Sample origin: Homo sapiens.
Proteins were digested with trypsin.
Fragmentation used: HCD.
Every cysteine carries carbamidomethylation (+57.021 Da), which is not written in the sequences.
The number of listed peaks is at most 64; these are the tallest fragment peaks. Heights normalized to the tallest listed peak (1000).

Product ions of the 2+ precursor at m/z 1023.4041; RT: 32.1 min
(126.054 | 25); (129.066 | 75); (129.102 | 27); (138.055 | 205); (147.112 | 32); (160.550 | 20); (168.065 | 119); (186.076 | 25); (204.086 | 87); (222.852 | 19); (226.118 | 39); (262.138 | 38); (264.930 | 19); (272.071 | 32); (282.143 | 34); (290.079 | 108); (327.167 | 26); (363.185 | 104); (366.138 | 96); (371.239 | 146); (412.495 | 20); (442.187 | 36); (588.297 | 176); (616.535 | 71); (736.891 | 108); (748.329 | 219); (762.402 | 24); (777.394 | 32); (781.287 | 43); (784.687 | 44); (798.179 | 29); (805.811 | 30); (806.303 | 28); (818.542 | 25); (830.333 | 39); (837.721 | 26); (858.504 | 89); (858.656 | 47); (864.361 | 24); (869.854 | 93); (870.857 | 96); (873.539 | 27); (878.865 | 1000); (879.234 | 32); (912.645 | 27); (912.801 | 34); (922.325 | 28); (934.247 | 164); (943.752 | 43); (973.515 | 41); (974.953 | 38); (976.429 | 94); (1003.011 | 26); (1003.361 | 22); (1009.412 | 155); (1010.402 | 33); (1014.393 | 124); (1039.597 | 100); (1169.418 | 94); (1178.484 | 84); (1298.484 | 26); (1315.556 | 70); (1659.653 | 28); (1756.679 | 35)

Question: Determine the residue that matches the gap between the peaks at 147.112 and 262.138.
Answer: Taking the difference yields 115.026, in agreement with aspartate (D), residue mass 115.027.

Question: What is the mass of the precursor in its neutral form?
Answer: The calculation (m/z − 1.00728) × 2 returns 2044.794 Da.

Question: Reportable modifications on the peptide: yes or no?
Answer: The answer is no.

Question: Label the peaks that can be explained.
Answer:
147.112  y1 +K
262.138  y2 +D
363.185  y3 +T
588.297  y5 +PQ
748.329  y6 +C
976.429  y8 +ID
1178.484  y10 +SD
1315.556  y11 +H
1659.653  y14 +PSC
830.333  y14 2+
878.865  y15 2+ +P
290.079  b2 +EC
1298.484  b11
129.102  y1-H2O
869.854  y15-H2O 2+
272.071  b2-H2O
1014.393  p-H2O 2+
226.118  int. PQ
282.143  int. PPS
327.167  int. PQT
442.187  int. PQTD

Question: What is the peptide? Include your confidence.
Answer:
1. ECPPSCHSDIDCPQTDK	99%

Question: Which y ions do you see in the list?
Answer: y1, y2, y3, y5, y6, y8, y10, y11, y14 and y15.